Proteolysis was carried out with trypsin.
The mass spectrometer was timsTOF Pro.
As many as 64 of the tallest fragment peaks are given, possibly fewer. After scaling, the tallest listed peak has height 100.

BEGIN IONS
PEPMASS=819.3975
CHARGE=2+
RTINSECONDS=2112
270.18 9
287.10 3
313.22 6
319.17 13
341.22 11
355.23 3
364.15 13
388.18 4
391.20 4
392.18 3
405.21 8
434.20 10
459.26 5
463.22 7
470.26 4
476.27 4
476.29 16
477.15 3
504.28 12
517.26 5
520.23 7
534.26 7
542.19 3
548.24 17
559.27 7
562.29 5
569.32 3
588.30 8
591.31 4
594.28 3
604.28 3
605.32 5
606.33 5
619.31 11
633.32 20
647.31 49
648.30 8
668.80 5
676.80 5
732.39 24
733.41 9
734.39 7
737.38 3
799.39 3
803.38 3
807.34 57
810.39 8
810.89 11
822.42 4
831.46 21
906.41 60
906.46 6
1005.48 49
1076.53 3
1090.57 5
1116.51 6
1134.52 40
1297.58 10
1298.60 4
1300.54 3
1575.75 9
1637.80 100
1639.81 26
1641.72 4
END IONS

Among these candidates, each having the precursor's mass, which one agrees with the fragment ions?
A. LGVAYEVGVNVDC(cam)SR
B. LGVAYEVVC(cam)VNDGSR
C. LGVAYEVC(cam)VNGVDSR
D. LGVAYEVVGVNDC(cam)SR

It is B, LGVAYEVVC(cam)VNDGSR. b and y ions matched: 9 for A, 15 for B, 10 for C and 11 for D.

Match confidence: confident, 99%
Interpreted peaks:
270.18 → b3
287.10 → NDG internal
313.22 → a4
341.22 → b4
364.15 → AYE internal
434.20 → y4
463.22 → VAYE internal
476.29 → a5
504.28 → b5
548.24 → y5
633.32 → b6
647.31 → y6
732.39 → b7
807.34 → y7
810.89 → parent-17^2+
831.46 → b8
906.41 → y8
1005.48 → y9
1090.57 → b10
1116.51 → y10-18
1134.52 → y10
1297.58 → y11
1637.80 → parent